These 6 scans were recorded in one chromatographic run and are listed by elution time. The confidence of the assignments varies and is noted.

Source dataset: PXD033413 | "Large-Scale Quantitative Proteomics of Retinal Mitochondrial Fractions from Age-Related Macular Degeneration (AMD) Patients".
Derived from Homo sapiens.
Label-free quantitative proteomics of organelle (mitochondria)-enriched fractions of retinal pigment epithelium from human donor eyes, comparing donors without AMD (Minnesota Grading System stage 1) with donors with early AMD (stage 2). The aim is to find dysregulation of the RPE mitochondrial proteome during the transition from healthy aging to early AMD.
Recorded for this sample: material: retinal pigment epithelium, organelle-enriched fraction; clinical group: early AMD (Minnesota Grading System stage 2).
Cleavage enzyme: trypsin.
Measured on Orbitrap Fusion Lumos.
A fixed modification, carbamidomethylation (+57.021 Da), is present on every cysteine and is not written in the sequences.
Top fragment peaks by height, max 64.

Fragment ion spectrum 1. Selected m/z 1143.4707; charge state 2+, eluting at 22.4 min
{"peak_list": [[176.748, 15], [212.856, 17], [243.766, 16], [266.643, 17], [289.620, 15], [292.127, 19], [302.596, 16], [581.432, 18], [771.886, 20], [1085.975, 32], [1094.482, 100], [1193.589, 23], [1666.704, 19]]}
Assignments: 1666.70 (b15)
Best candidate: SSADFTVLDLEEDDEDDNEK (30%); or another sequence or form (70%)

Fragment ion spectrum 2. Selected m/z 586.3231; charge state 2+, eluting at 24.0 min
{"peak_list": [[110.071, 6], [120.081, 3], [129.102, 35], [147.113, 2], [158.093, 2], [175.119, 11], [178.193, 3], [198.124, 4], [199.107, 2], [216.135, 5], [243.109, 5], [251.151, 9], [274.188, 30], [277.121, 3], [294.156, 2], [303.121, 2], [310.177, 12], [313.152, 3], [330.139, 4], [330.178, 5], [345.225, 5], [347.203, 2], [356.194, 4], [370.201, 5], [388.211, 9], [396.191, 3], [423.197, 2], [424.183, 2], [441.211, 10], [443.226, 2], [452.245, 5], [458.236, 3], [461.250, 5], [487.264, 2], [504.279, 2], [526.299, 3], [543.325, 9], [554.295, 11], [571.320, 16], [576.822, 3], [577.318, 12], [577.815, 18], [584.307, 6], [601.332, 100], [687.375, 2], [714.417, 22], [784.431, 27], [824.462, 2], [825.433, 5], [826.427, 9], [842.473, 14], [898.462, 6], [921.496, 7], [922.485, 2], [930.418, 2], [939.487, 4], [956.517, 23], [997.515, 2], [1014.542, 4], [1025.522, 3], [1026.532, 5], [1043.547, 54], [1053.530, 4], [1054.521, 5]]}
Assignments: 175.12 (y1 +R), 274.19 (y2 +V), 504.28 (y4 +TE), 601.33 (y5 +P), 714.42 (y6 +I), 842.47 (y7 +Q), 956.52 (y8 +N), 1043.55 (y9 +S), 216.14 (b2 +KS), 330.18 (b3 +N), 458.24 (b4 +Q), 571.32 (b5 +I), 898.46 (b8 +PTE), 158.09 (y1-17), 584.31 (y5-17), 824.46 (y7-18), 939.49 (y8-17), 1026.53 (y9-17), 198.12 (b2-18), 199.11 (b2-17), 313.15 (b3-17), 441.21 (b4-17), 554.30 (b5-17), 543.33 (a5), 577.32 (prec-18^2+), 577.82 (prec-17^2+), 243.11 (internal NQ), 330.14 (internal SNQ), 356.19 (internal NQI), 443.23 (internal SNQI)
Best candidate: KSNQIPTEVR (99%)

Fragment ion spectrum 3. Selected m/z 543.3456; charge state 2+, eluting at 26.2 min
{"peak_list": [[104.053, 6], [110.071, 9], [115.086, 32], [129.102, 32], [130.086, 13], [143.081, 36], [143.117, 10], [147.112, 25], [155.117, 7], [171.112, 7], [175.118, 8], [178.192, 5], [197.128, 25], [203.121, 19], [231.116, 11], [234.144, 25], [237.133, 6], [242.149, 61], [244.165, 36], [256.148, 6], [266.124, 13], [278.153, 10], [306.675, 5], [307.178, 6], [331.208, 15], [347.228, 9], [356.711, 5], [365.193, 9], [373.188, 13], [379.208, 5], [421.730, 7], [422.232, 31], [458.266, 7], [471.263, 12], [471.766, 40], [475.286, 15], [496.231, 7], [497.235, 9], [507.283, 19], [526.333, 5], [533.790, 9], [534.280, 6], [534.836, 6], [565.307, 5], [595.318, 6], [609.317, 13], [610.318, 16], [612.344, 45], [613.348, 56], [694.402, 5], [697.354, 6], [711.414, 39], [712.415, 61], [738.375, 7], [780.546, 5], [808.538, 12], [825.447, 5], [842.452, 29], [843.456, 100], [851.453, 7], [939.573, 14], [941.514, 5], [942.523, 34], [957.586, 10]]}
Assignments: 147.11 (y1 +K), 278.15 (y2 +M), 957.59 (y8), 808.54 (b7), 939.57 (b8 +M), 129.10 (y1-18), 130.09 (y1-17), 780.55 (a7), 534.84 (prec-17^2+), 104.05 (imm(M))
Best candidate: KLTRPLVMK (30%); or another sequence or form (70%)

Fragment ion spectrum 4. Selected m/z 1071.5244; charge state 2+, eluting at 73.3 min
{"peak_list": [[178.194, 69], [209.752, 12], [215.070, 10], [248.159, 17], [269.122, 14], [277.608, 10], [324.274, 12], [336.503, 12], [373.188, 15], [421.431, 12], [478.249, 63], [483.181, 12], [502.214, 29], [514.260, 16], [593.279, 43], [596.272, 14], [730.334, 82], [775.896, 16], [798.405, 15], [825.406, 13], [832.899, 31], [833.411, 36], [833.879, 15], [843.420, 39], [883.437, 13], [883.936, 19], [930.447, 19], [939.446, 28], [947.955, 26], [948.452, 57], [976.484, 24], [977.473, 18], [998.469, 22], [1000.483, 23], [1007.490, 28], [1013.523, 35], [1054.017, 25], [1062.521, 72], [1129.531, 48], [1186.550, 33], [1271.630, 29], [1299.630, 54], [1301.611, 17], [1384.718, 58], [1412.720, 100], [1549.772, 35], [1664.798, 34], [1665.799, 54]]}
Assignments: 248.16 (y2 +TK), 478.25 (y4 +TE), 593.28 (y5 +D), 730.33 (y6 +H), 843.42 (y7 +I), 1013.52 (y9 +GI), 514.26 (b4), 798.41 (b7 +AVN), 1000.48 (b9 +MA), 1129.53 (b10 +E), 1186.55 (b11 +G), 1299.63 (b12 +I), 1412.72 (b13 +I), 1549.77 (b14 +H), 1664.80 (b15 +D), 832.90 (b15^2+), 883.44 (b16^2+ +T), 947.96 (b17^2+ +E), 998.47 (b18^2+ +T), 825.41 (y7-18), 269.12 (b2-17), 939.45 (b17-17^2+), 1271.63 (a12), 1384.72 (a13), 1062.52 (prec-18^2+), 483.18 (internal HDTE), 883.94 (b16^2+ 13C), 948.45 (b17^2+ 13C), 1665.80 (b15 13C)
Best candidate: ERVEAVNMAEGIIHDTETK (99%)

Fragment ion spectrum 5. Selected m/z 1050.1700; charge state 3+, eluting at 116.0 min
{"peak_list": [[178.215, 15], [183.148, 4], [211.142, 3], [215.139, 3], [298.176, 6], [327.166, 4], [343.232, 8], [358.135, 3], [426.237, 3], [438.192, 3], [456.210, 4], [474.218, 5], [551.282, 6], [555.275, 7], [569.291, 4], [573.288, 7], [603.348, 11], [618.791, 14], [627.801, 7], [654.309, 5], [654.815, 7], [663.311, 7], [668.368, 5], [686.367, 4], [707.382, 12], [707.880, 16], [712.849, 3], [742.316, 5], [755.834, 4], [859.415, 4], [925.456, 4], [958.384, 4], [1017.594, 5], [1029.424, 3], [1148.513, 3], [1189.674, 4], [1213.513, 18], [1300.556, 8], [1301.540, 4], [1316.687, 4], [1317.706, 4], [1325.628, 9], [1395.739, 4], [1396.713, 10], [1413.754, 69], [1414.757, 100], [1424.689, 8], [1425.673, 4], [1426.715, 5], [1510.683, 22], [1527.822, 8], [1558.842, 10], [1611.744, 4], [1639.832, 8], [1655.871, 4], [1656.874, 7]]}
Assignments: 742.32 (y6), 958.38 (y8 +SE), 1029.42 (y9 +A), 1213.51 (y11 +PS), 1300.56 (y12 +S), 1510.68 (y14 +PL), 755.83 (y14^2+), 1611.74 (y15 +T), 925.46 (b7), 627.80 (b11^2+), 1325.63 (b12 +A), 663.31 (b12^2+), 1424.69 (b13 +V), 712.85 (b13^2+), 618.79 (b11-18^2+), 654.31 (b12-18^2+), 654.82 (b12-17^2+), 298.18 (internal PLS)
Best candidate: RPEFFTFGGNTAVLTPLSPSASENCSAYK (90%)

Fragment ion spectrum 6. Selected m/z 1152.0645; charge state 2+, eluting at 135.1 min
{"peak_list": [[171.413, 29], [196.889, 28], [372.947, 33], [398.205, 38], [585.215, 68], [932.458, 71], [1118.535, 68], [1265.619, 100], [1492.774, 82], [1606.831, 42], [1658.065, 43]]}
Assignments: 932.46 (y8), 1265.62 (y11 +FSV), 1492.77 (y13 +NI), 585.22 (b5)
Best candidate: [Gln->pyro-Glu]-QDKDDIINIFSVASGHLYER (60%); or another sequence or form (40%)